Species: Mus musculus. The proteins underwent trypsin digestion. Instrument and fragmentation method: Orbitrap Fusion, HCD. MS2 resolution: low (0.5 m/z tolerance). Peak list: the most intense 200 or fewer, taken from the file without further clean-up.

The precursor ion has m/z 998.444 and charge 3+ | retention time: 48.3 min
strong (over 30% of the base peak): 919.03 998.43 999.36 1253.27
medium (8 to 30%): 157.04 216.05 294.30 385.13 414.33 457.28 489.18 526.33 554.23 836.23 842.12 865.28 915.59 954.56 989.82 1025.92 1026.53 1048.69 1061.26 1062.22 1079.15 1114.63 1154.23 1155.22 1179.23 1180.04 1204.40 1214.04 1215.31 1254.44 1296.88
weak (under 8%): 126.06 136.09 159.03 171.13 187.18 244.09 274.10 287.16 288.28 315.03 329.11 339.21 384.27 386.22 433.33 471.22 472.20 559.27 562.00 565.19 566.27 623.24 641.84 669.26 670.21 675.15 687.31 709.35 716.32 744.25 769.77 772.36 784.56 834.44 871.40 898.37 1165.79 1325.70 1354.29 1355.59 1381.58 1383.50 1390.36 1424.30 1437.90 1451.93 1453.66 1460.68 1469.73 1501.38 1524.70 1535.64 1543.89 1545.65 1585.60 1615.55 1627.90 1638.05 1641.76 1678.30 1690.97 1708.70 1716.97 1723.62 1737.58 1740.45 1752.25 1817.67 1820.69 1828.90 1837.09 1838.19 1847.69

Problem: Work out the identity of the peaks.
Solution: 216.05 b2+, 287.16 b3+, 294.30 y2+, 385.13 b4-NH3+, 471.22 b5-H2O+, 489.18 b5+, 669.26 b7-H2O+, 670.21 b7-NH3+, 687.31 b7+, 744.25 b8+, 769.77 y24+++, 842.12 y16++, 919.03 y18++, 954.56 y19++, 989.82 y20++, 1025.92 y21++, 1061.26 y22++, 1154.23 y24++, 1204.40 y25++, 1253.27 y26++ or y11+, 1296.88 y27++, 1354.29 y28++, 1424.30 b30++, 1585.60 y15+

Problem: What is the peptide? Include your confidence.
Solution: NTADSPTGEAAAAPGPSSSACLDAGRNDDFK - 99%